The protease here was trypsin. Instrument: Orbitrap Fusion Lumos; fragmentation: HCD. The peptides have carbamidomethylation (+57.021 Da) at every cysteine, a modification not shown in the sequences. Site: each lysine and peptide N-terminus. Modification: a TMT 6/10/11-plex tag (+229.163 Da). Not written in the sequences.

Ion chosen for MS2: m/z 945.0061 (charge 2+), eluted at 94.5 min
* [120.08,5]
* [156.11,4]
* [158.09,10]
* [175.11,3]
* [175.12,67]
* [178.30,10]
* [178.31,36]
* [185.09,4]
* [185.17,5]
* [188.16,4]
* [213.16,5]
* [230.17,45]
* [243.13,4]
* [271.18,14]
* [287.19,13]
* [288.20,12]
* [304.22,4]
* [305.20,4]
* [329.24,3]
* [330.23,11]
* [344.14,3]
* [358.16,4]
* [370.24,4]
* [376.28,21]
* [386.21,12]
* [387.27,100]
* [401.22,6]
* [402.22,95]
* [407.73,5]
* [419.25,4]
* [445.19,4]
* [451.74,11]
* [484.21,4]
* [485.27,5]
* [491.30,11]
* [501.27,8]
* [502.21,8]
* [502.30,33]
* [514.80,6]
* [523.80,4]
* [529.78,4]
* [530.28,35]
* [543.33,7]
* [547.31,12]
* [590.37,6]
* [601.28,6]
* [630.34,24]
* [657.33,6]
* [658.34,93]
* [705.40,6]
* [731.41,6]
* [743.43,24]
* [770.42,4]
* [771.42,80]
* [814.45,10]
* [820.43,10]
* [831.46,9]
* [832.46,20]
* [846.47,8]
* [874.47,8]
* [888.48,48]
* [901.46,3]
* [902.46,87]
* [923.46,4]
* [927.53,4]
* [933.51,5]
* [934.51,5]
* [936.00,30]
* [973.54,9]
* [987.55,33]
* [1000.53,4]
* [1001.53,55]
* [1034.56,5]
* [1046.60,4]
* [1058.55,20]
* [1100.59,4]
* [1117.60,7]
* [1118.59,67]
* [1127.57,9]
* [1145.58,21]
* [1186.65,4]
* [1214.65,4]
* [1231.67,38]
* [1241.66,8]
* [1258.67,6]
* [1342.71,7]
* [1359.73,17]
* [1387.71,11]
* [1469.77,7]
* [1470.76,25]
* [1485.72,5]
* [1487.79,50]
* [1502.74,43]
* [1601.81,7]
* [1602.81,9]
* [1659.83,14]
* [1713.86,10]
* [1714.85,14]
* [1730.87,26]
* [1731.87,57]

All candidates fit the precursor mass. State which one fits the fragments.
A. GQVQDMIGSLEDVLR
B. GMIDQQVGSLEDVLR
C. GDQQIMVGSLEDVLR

C fits best. Count the b and y ions that match: 15 for A, 17 for B and 25 for C.

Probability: 99%
What each peak is: 158.09 y1-NH3 | 175.12 y1 | 185.17 int(VL-CO) | 213.16 int(VL) | 230.17 whole tag | 243.13 int(LE) | 271.18 y2-NH3 | 287.19 b1 | 288.20 y2 | 344.14 int(EDV) | 358.16 int(LED) | 370.24 y3-NH3 | 387.27 y3 | 402.22 b2 | 445.19 int(SLED) | 485.27 y4-NH3 | 502.30 y4 | 530.28 b3 | 630.34 a4 | 658.34 b4 | 743.43 a5 | 771.42 b5 | 831.46 y7 | 874.47 a6 | 888.48 y8 | 902.46 b6 | 936.00 parent-H2O(2+) | 973.54 a7 | 987.55 y9 | 1001.53 b7 | 1058.55 b8 | 1118.59 y10 | 1127.57 b9-H2O | 1145.58 b9 | 1214.65 y11-NH3 | 1231.67 y11 | 1258.67 b10 | 1342.71 y12-NH3 | 1359.73 y12 | 1387.71 b11 | 1469.77 y13-H2O | 1470.76 y13-NH3 | 1485.72 b12-NH3 | 1487.79 y13 | 1502.74 b12 | 1601.81 b13 | 1602.81 y14